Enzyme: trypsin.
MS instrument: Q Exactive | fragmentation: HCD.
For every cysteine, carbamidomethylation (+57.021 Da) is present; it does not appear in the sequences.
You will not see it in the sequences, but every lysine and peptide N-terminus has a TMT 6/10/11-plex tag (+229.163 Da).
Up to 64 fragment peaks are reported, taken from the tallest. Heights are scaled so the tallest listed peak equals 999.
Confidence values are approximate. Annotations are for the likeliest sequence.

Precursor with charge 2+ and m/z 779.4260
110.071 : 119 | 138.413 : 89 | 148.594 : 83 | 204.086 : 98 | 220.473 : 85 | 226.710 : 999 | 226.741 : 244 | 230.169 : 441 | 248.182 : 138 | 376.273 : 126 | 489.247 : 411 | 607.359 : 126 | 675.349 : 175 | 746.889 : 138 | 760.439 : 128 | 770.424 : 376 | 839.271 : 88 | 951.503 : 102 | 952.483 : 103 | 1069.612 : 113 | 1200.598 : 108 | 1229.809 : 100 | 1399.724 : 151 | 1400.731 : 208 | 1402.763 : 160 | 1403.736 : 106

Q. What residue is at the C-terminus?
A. Lysine (K)

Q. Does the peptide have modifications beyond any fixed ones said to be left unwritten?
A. Nope.

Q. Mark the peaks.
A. 230.169 -> cleaved tag, 489.247 -> b3, 770.424 -> y5, 675.349 -> b5, 376.273 -> y1, 607.359 -> y4, 1069.612 -> y8, 951.503 -> b7

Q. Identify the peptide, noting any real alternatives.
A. GSDVSLYGSSK, 99%

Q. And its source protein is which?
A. GDP-mannose 3,5-epimerase (At5g28840, Q93VR3), residues 347 to 357.